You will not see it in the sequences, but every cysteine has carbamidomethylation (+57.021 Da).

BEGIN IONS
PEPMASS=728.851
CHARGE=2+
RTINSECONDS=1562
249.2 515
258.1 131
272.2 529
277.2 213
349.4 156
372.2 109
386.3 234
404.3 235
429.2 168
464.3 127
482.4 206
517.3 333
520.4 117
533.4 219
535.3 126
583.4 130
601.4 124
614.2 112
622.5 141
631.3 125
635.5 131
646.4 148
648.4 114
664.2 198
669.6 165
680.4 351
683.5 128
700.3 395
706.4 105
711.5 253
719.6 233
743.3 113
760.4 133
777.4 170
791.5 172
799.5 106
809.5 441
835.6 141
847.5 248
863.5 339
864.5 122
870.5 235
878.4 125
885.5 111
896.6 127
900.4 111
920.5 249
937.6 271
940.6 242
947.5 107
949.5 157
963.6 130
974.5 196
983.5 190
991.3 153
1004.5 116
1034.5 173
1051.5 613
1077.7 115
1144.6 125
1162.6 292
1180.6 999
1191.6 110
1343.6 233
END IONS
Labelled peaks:
- y3 +EQK, 404.3
- y4 +I, 517.3
- y5 +Y, 680.4
- y6 +E, 809.5
- y7 +Q, 937.6
- y8 +N, 1051.5
- y9 +E, 1180.6
- y10 +Y, 1343.6
- b2 +LY, 277.2
- b4 +EN, 520.4
- b5 +Q, 648.4
- b6 +E, 777.4
- b7 +Y, 940.6
- y3-H2O, 386.3
- y7-NH3, 920.5
- y8-NH3, 1034.5
- y9-H2O, 1162.6
- b5-NH3, 631.3
- b6-NH3, 760.4
- a2, 249.2
What it could be:
1. LYENQEYIEQK 99%
Mods: none
Molecular formula: C65H97N15O23
Matched intensity: 45%
Backbone bonds with an ion: 8 of 10
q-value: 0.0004
Order not fixed by the main ion series: E9-K11

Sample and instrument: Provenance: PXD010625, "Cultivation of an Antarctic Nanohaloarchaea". Experimental condition: run type: fraction series; organism: Candidatus Nanohaloarchaeum antarcticus with Halorubrum lacusprofundi (enrichment co-culture); material: cells (whole cell protein extract); extract: SDS-PAGE gel slice, in-gel trypsin digest; fraction: gel slice below 52 kDa. Enzymatic digestion was performed using trypsin. MS/MS acquired on Orbitrap Fusion Lumos. MS2 resolution: low (0.5 m/z tolerance).